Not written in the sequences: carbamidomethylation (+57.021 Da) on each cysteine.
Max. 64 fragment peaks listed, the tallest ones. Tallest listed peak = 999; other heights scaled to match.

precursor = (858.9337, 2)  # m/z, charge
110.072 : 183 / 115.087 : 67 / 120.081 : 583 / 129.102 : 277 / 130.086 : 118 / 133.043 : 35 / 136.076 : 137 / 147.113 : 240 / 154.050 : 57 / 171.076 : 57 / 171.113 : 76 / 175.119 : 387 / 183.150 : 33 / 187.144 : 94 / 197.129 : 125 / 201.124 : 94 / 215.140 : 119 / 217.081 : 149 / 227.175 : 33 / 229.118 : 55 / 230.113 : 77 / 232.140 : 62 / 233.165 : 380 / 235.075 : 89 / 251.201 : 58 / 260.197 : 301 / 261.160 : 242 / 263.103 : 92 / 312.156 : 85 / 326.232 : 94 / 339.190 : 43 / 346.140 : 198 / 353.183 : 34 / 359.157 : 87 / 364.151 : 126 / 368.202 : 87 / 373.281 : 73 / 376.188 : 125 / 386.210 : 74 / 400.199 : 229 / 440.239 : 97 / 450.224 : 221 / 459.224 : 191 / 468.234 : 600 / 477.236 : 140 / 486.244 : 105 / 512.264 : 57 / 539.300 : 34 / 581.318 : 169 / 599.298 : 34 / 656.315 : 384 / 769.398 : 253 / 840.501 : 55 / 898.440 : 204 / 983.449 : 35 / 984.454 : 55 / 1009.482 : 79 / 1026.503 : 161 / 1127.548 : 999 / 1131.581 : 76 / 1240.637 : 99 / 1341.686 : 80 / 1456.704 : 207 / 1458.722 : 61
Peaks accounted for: 120.081 is immonium F | 171.113 is internal-IG | 175.119 is y(1) | 187.144 is internal-TI-CO | 197.129 is internal-TI-H2O | 215.140 is internal-TI | 217.081 is internal-DT | 230.113 is internal-TQ | 233.165 is a(2) | 261.160 is b(2) | 263.103 is internal-FD | 346.140 is internal-FDT-H2O | 359.157 is internal-TQE | 364.151 is internal-FDT | 376.188 is b(3) | 459.224 is b(4)-H2O | 477.236 is b(4) | 512.264 is y(3) | 599.298 is y(4) | 656.315 is y(5) | 769.398 is y(6) | 898.440 is y(7) | 1009.482 is y(8)-NH3 | 1026.503 is y(8) | 1127.548 is y(9) | 1240.637 is y(10) | 1341.686 is y(11) | 1456.704 is y(12)
Top candidate: IFDTITQEIGSFW(kyn)R [fairly confident]
PTMs: oxidation to kynurenine on W13; Formula: C79H117N19O24; Precursor mass error: +0.6 ppm; Bond coverage: 11 of 13; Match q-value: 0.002; Residues whose order the peaks leave open: I1-F2, F12-W13

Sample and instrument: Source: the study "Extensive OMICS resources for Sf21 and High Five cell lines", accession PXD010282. Organisms in this study: Spodoptera frugiperda and Trichoplusia ni. Digested with trypsin. Note that fragments of known charge are reported as if singly charged.